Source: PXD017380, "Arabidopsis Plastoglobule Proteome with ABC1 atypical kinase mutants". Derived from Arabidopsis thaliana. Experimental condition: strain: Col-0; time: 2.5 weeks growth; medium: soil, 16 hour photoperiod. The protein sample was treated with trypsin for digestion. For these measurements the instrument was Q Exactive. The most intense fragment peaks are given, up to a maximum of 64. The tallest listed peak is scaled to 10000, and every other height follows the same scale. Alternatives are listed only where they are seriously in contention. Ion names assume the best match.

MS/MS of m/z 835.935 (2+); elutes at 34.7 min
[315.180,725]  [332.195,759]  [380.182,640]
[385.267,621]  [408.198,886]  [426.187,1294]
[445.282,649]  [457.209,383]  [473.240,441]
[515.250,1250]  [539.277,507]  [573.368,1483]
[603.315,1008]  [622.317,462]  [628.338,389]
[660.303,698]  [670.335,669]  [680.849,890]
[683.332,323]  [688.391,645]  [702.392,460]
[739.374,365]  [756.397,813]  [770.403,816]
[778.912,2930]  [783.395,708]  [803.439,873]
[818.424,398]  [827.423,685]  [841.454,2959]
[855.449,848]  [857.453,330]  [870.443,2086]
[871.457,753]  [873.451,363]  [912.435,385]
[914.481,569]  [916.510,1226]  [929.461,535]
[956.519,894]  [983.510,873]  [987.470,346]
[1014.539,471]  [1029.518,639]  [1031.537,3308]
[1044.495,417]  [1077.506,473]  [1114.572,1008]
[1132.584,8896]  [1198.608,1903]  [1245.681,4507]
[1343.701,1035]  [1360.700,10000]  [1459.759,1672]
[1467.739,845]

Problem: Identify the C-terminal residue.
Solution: The residue is lysine (K).

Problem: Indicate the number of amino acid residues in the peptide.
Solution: Residues: 16.

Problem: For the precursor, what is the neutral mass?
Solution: 1669.855 Da, calculated as (m/z − 1.00728) × 2.

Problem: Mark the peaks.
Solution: 332.195 is y3+, 445.282 is y4+, 573.368 is y5+, 688.391 is y6+, 916.510 is y8+, 1031.537 is y9+, 1132.584 is y10+, 1245.681 is y11+, 1360.700 is y12+, 680.849 is y12++, 1459.759 is y13+, 778.912 is y14++, 539.277 is b6+, 670.335 is b13++, 1467.739 is b14+, 1114.572 is y10-H2O+, 770.403 is y14-NH3++, 622.317 is b7-H2O+, 827.423 is prec-NH3++

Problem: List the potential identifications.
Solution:
#1 GGPVDLTDDLDKLQGK [0.99]

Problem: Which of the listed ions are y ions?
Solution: y3, y4, y5, y6, y8, y9, y10, y11, y12, y13 and y14.